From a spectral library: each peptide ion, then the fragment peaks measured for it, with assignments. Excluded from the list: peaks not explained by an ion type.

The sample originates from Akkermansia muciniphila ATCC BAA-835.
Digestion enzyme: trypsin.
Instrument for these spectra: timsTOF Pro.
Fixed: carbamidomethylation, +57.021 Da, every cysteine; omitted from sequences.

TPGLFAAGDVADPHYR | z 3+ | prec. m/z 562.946
* 235.119 : 0.01 = int PH
* 238.121 : 0.05 = y3(2+)
* 244.093 : 0.01 = int AGD
* 256.129 : 0.05 = b3
* 268.164 : 0.03 = int PGL
* 286.141 : 0.01 = int DVA
* 301.130 : 0.01 = int HY
* 315.130 : 0.03 = int AAGD
* 318.181 : 0.05 = int GLF
* 332.198 : 0.01 = int LFA
* 338.181 : 0.08 = y2
* 341.216 : 0.07 = a4
* 343.159 : 0.03 = int AGDV
* 351.200 : 0.02 = b4-H2O
* 369.212 : 0.08 = b4
* 415.233 : 0.04 = int PGLF
* 458.213 : 0.02 = y3-NH3
* 475.239 : 0.13 = y3
* 486.272 : 0.04 = int PGLFA
* 488.283 : 0.04 = a5
* 498.267 : 0.03 = b5-H2O
* 516.280 : 0.07 = b5
* 555.266 : 0.04 = y4-NH3
* 557.304 : 0.03 = int PGLFAA
* 559.323 : 0.02 = a6
* 569.306 : 0.03 = b6-H2O
* 572.292 : 1.00 = y4
* 587.314 : 0.11 = b6
* 630.356 : 0.01 = a7
* 640.340 : 0.03 = b7-H2O
* 650.809 : 0.01 = y12-H2O(2+)
* 658.350 : 0.08 = b7
* 659.811 : 0.13 = y12(2+)
* 687.317 : 0.36 = y5
* 697.361 : 0.02 = b8-H2O
* 715.373 : 0.06 = b8
* 758.354 : 0.49 = y6
* 812.392 : 0.03 = b9-H2O
* 830.400 : 0.36 = b9
* 857.424 : 0.14 = y7
* 911.461 : 0.01 = b10-H2O
* 929.470 : 0.09 = b10
* 972.452 : 0.05 = y8
* 1000.506 : 0.02 = b11
* 1029.472 : 0.17 = y9
* 1082.507 : 0.03 = y10-H2O
* 1100.511 : 0.18 = y10
* 1115.532 : 0.03 = b12
* 1171.547 : 0.18 = y11
* 1318.614 : 0.21 = y12
* 1431.702 : 0.04 = y13
* 1488.715 : 0.10 = y14
* 1567.762 : 0.02 = y15-H2O
* 1585.772 : 0.43 = y15
* 1686.820 : 0.70 = p
Confidence: 99%

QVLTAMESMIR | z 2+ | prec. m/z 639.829
* 200.142 : 0.04 = a2
* 228.132 : 0.04 = b2
* 288.203 : 0.04 = y2
* 309.151 : 0.02 = y5-H2O(2+)
* 323.206 : 0.03 = b3-H2O
* 324.190 : 0.17 = b3-NH3
* 341.217 : 0.09 = b3
* 419.247 : 0.06 = y3
* 425.239 : 0.27 = b4-NH3
* 442.263 : 0.08 = b4
* 495.292 : 0.09 = b5-H2O
* 496.276 : 0.07 = b5-NH3
* 506.273 : 0.17 = y4
* 513.304 : 0.04 = b5
* 526.266 : 0.04 = y9(2+)
* 630.822 : 1.00 = p-H2O(2+)
* 635.316 : 0.32 = y5
* 755.370 : 0.04 = b7-H2O
* 756.359 : 0.04 = b7-NH3
* 766.354 : 0.67 = y6
* 837.390 : 0.61 = y7
* 938.443 : 0.52 = y8
* 1051.523 : 0.59 = y9
* 1278.645 : 0.47 = p
Confidence: 99%

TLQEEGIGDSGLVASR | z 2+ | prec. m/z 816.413
* 258.110 : 0.02 = int QE
* 262.149 : 0.03 = y2
* 333.187 : 0.10 = y3
* 343.197 : 0.06 = b3
* 387.150 : 0.03 = int QEE
* 432.255 : 0.04 = y4
* 444.246 : 0.02 = a4
* 455.215 : 0.01 = b4-NH3
* 472.239 : 0.10 = b4
* 573.286 : 0.02 = a5
* 583.269 : 0.02 = b5-H2O
* 601.280 : 0.12 = b5
* 602.361 : 0.02 = y6
* 640.293 : 0.03 = b6-H2O
* 641.276 : 0.01 = b6-NH3
* 658.301 : 0.12 = b6
* 689.391 : 0.09 = y7
* 743.392 : 0.05 = a7
* 753.373 : 0.06 = b7-H2O
* 771.385 : 0.16 = b7
* 804.419 : 0.07 = y8
* 828.405 : 0.03 = b8
* 861.440 : 0.40 = y9
* 943.433 : 0.02 = b9
* 974.523 : 0.05 = y10
* 1030.469 : 0.01 = b10
* 1031.545 : 0.13 = y11
* 1160.589 : 0.05 = y12
* 1289.635 : 0.03 = y13
* 1399.673 : 0.11 = y14-H2O
* 1417.686 : 0.30 = y14
* 1530.766 : 0.02 = y15
* 1631.818 : 1.00 = p
Confidence: 99%

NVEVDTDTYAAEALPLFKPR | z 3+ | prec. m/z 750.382
* 214.118 : 0.13 = b2
* 343.161 : 0.40 = b3
* 344.147 : 0.06 = int EVD
* 400.265 : 0.05 = y3
* 557.248 : 0.04 = b5
* 636.330 : 0.24 = y17(3+)
* 660.406 : 0.09 = y5
* 757.470 : 0.65 = y6
* 796.417 : 0.09 = y14(2+)
* 837.934 : 0.05 = y15-H2O(2+)
* 870.552 : 0.13 = y7
* 941.597 : 0.09 = y8
* 1070.627 : 0.04 = y9
* 1108.482 : 0.15 = b10
* 1141.660 : 0.07 = y10
* 1375.762 : 0.19 = y12
* 1692.896 : 0.28 = y15
* 1807.917 : 0.44 = y16
* 1906.984 : 0.69 = y17
* 2019.013 : 0.13 = y18-NH3
* 2036.031 : 1.00 = y18
Confidence: 99%